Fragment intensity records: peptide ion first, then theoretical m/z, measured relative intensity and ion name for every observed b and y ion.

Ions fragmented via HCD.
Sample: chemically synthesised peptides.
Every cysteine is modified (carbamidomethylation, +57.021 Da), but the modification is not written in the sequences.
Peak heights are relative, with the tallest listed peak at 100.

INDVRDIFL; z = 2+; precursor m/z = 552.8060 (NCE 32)
132.102 / 53 [y1]
228.134 / 11 [b2]
279.170 / 27 [y2]
343.161 / 7 [b3]
357.182 / 17 [b6 2+]
663.382 / 7 [y5]
713.358 / 51 [b6]
762.451 / 31 [y6]
826.442 / 50 [b7]
877.478 / 100 [y7]
973.510 / 23 [b8]
991.521 / 58 [y8]

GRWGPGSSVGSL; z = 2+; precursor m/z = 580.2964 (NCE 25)
132.102 / 26 [y1]
214.130 / 8 [b2]
219.134 / 44 [y2]
276.155 / 37 [y3]
375.224 / 10 [y4]
393.188 / 5 [b8 2+]
400.209 / 6 [b3]
442.722 / 12 [b9 2+]
457.231 / 18 [b4]
471.233 / 21 [b10 2+]
514.749 / 50 [b11 2+]
549.288 / 3 [y6]
554.283 / 3 [b5]
611.305 / 7 [b6]
698.337 / 20 [b7]
703.362 / 12 [y8]
760.384 / 4 [y9]
785.369 / 32 [b8]
884.437 / 100 [b9]
941.459 / 51 [b10]
946.463 / 8 [y10]
1028.491 / 21 [b11]

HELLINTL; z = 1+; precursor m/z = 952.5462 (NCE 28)
267.109 / 39 [b2]
347.193 / 6 [y3]
380.193 / 55 [b3]
493.277 / 100 [b4]
606.361 / 76 [b5]
686.445 / 6 [y6]
720.404 / 37 [b6]
821.452 / 25 [b7]

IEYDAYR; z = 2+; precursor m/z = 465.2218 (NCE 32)
175.119 / 16 [y1]
243.134 / 25 [b2]
338.182 / 4 [y2]
409.219 / 43 [y3]
524.246 / 20 [y4]
687.310 / 100 [y5]
816.352 / 53 [y6]

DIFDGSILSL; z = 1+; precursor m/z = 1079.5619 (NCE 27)
219.134 / 8 [y2]
229.118 / 11 [b2]
332.218 / 14 [y3]
376.187 / 24 [b3]
445.302 / 6 [y4]
532.334 / 8 [y5]
548.235 / 46 [b5]
635.267 / 60 [b6]
704.383 / 25 [y7]
748.351 / 100 [b7]
851.451 / 84 [y8]
861.435 / 81 [b8]
948.467 / 35 [b9]

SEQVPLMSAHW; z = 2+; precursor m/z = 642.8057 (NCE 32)
205.097 / 19 [y1]
217.082 / 25 [b2]
342.156 / 31 [y2]
345.140 / 64 [b3]
413.193 / 5 [y3]
421.205 / 9 [y7 2+]
444.209 / 10 [b4]
500.225 / 12 [y4]
631.266 / 10 [y5]
744.350 / 6 [y6]
841.403 / 100 [y7]
940.471 / 11 [y8]
1068.530 / 4 [y9]

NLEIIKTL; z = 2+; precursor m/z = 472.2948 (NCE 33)
132.102 / 25 [y1]
228.134 / 100 [b2]
233.150 / 11 [y2]
356.224 / 8 [b6 2+]
357.177 / 19 [b3]
361.245 / 41 [y3]
474.329 / 15 [y4]
587.413 / 9 [y5]
716.455 / 21 [y6]

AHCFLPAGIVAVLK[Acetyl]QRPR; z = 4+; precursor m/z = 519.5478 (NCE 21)
315.147 / 4 [b5 2+]
363.673 / 15 [b6 2+]
363.722 / 2 [y5 2+]
369.134 / 1 [b3]
370.237 / 19 [y9 3+]
399.192 / 5 [b7 2+]
407.931 / 2 [y10 3+]
420.264 / 6 [y6 2+]
427.703 / 16 [b8 2+]
469.798 / 25 [y7 2+]
482.968 / 80 [y13 3+]
484.245 / 16 [b9 2+]
505.317 / 86 [y8 2+]
516.202 / 16 [b4]
533.779 / 8 [b10 2+]
554.851 / 100 [y9 2+]
569.297 / 2 [b11 2+]
611.393 / 10 [y10 2+]
629.286 / 33 [b5]
639.904 / 55 [y11 2+]
675.422 / 23 [y12 2+]
723.949 / 69 [y13 2+]
797.376 / 5 [b7]
854.398 / 31 [b8]
967.482 / 14 [b9]

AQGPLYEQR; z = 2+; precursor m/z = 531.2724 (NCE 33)
175.119 / 10 [y1]
200.103 / 21 [b2]
257.124 / 5 [b3]
303.178 / 11 [y2]
403.214 / 10 [y6 2+]
431.725 / 3 [y7 2+]
432.220 / 15 [y3]
595.283 / 28 [y4]
708.367 / 14 [y5]
805.420 / 24 [y6]
862.442 / 100 [y7]

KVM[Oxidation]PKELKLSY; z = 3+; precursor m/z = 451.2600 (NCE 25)
182.081 / 71 [y1]
269.113 / 47 [y2]
375.206 / 12 [b3]
472.259 / 6 [b4]
485.791 / 18 [b8 2+]
489.287 / 18 [y8 2+]
510.292 / 12 [y4]
542.333 / 29 [b9 2+]
562.805 / 35 [y9 2+]
585.849 / 29 [b10 2+]
612.339 / 100 [y10 2+]
623.376 / 29 [y5]
752.419 / 29 [y6]
842.480 / 6 [b7]
977.567 / 18 [y8]